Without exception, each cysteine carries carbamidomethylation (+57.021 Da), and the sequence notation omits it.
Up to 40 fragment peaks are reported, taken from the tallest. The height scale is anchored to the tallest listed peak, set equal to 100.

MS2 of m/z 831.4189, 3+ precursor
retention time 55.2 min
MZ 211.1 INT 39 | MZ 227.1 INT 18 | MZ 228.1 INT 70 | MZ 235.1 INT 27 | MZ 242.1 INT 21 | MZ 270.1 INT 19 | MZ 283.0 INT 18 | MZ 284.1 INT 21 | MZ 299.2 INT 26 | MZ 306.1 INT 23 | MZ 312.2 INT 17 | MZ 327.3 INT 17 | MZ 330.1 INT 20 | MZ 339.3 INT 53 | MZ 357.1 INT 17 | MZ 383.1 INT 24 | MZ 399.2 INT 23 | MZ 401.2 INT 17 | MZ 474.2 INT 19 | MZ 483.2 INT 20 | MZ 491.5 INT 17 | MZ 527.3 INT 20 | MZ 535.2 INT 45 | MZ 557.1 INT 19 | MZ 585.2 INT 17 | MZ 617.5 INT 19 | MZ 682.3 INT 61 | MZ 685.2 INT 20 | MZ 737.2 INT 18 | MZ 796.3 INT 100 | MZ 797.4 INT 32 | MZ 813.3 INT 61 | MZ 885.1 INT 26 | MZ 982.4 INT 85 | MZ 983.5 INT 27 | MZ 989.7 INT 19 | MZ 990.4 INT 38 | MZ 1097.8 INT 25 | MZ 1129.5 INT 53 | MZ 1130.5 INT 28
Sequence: INANTPLKPGDEIFWNFTQMR [uncertain] or LNANTPLKPGDEIFWNFTQMR [uncertain]
Precursor neutral mass: 2491.235 Da
Fragment assignments, assuming the first: 306.1 (y2 +MR), 535.2 (y4 +TQ), 682.3 (y5 +F), 796.3 (y6 +N), 982.4 (y7 +W), 1129.5 (y8 +F), 885.1 (y14^2+), 990.4 (y16^2+ +PL), 1097.8 (y18^2+ +NT), 228.1 (b2 +IN), 299.2 (b3 +A), 211.1 (b2-NH3), 797.4 (y6 isotope), 983.5 (y7 isotope), 1130.5 (y8 isotope)

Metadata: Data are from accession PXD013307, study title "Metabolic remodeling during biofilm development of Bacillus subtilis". Material from Bacillus subtilis subsp. subtilis NCIB 3610 = ATCC 6051 = DSM 10 was analysed. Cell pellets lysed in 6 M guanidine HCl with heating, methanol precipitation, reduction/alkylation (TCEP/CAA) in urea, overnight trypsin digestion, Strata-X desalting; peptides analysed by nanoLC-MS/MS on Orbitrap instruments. The sample: strain: NCIB 3610; material: pellicle biofilm cells; time: 28 h. Proteins were proteolysed with trypsin. Fragmentation by HCD. MS2 resolution: low (0.5 m/z tolerance).